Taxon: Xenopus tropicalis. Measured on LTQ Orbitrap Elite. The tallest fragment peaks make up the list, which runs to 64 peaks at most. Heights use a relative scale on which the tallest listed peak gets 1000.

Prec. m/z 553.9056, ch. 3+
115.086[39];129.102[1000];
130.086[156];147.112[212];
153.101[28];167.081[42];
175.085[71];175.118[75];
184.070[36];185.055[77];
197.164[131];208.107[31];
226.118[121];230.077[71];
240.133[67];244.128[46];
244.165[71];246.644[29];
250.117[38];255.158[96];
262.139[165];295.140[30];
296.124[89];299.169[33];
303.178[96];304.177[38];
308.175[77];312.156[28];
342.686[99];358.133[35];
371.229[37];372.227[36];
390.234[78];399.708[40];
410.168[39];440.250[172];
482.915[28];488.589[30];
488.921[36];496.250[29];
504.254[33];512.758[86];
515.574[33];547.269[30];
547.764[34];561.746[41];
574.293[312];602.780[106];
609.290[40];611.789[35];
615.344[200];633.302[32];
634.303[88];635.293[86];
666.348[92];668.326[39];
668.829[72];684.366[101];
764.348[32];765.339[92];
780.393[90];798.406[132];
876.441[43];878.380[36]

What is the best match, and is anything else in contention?
KIES[+79.9663]PENS[+79.9663]PQKDK, probability 99%

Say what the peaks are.
129.102 -> y1-18; 147.112 -> y1; 615.344 -> y5; 440.250 -> b4-98; 262.139 -> y2; 130.086 -> y1-17; 798.406 -> y7-98; 684.366 -> y6-98; 342.686 -> y6-98(2+); 765.339 -> y6-17; 666.348 -> b6-98; 780.393 -> b7-98; 635.293 -> b5; 512.758 -> y9-98(2+); 390.234 -> y3; 308.175 -> y5(2+); 244.128 -> y2-18; 561.746 -> y9(2+); 399.708 -> y7-98(2+); 371.229 -> b3; 372.227 -> y3-18; 878.380 -> b7; 299.169 -> y5-18(2+)